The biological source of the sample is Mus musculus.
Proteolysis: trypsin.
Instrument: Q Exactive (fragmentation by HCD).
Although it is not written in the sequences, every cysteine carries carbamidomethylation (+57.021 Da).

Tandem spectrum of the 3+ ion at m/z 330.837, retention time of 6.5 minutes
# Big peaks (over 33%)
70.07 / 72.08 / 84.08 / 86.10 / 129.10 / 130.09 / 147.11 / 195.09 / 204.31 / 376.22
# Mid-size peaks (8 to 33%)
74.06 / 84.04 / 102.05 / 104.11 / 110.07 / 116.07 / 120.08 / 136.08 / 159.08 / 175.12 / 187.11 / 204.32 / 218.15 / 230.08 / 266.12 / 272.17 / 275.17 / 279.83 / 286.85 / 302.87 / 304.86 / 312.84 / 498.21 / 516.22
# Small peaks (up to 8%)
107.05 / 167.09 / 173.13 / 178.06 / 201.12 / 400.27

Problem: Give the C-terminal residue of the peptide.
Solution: Lysine, symbol K.

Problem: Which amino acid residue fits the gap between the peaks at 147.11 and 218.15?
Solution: The difference is 71.04, which corresponds to alanine (A), residue mass 71.04.

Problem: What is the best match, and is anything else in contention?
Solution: GHAYSVTGAK
Reliability: 99%

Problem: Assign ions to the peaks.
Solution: 72.08 (V immonium), 74.06 (y1^2), 84.08 (K-17 immonium), 110.07 (H immonium), 129.10 (y1-18), 130.09 (y1-17), 136.08 (Y immonium), 147.11 (y1), 159.08 (int TG), 167.09 (a2), 187.11 (int SV), 195.09 (b2), 201.12 (y2-17), 218.15 (y2), 266.12 (b3), 275.17 (y3), 376.22 (y4), 498.21 (b5-18), 516.22 (b5)

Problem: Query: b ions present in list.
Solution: b2, b3 and b5.

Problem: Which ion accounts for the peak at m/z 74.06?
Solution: The ion observed at m/z 74.06 is y1^2. It represents the last residue (K), charge 2+.

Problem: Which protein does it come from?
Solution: Calpain-1 catalytic subunit (Capn1, O35350), residues 271 to 280.

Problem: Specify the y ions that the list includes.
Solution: y1, y2, y3 and y4.